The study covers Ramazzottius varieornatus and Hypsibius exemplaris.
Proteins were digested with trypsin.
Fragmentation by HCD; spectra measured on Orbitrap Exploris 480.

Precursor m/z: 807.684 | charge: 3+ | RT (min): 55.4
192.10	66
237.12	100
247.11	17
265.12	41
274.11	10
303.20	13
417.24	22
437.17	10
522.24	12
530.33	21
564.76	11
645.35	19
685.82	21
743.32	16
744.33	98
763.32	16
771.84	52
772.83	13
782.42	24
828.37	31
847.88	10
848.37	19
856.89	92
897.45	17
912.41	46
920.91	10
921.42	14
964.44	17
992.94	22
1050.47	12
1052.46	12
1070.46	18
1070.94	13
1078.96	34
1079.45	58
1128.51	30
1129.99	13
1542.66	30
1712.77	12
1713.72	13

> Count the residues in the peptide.
Residues: 23.

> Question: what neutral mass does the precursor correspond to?
Evaluating 3 × (m/z − 1.00728) gives 2420.030 Da.

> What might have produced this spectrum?
#1 YTGDGSQGLGDNQCQDHDINGVK, probability 99%

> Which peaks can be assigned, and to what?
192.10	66 unassigned
237.12	100 a2
247.11	17 b2-H2O
265.12	41 b2
274.11	10 internal TGD
303.20	13 y3
417.24	22 y4
437.17	10 b4
522.24	12 unassigned
530.33	21 y5
564.76	11 y10^2+
645.35	19 y6
685.82	21 y12^2+
743.32	16 y13^2+
744.33	98 unassigned
763.32	16 y14-NH3^2+
771.84	52 y14^2+
772.83	13 unassigned
782.42	24 y7
828.37	31 y15^2+
847.88	10 y16-H2O^2+
848.37	19 y16-NH3^2+
856.89	92 y16^2+
897.45	17 y8
912.41	46 y17-NH3^2+
920.91	10 y17^2+
921.42	14 unassigned
964.44	17 y18^2+
992.94	22 y19^2+
1050.47	12 y20^2+
1052.46	12 unassigned
1070.46	18 y21-NH3^2+
1070.94	13 unassigned
1078.96	34 y21^2+
1079.45	58 unassigned
1128.51	30 y10
1129.99	13 unassigned
1542.66	30 y14
1712.77	12 y16
1713.72	13 unassigned

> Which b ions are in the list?
b2 and b4.

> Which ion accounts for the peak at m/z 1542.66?
The annotation at m/z 1542.66 is y14, which stands for the last 14 residues (GDNQCQDHDINGVK), charge 1+.

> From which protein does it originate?
Protein sleepless (RvY_04739-1, A0A1D1UVY4, Ramazzottius varieornatus), residues 83 to 105.